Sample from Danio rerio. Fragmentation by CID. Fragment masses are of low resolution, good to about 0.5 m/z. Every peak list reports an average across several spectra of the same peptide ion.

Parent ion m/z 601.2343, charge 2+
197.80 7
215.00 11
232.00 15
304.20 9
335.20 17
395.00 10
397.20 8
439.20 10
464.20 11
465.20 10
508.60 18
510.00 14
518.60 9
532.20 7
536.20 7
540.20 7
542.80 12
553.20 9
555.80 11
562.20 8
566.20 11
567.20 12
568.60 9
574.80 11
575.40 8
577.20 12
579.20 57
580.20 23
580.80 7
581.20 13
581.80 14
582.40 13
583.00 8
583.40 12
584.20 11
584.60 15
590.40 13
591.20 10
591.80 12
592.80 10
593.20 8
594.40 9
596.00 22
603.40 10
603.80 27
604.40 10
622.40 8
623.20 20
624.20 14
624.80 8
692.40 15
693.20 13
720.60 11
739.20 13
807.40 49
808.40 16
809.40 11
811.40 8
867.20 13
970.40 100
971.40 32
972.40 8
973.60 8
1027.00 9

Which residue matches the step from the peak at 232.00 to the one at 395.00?
A residue mass of 163.06, that of tyrosine (Y), matches the observed gap of 163.00.

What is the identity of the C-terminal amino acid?
R, arginine.

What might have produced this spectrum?
AC[Carbamidomethyl]YDIDEC[Carbamidomethyl]R
Chance of being right: 0.99

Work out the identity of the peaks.
970.40 y7, 579.20 y4, 807.40 y6, 971.40 y7 M+1, 580.20 y4 M+1, 623.20 b5, 335.20 y2, 808.40 y6 M+1, 232.00 b2, 692.40 y5, 510.00 b4, 867.20 b7, 464.20 y3, 395.00 b3, 562.20 y4-NH3

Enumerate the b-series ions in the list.
b2, b3, b4, b5 and b7.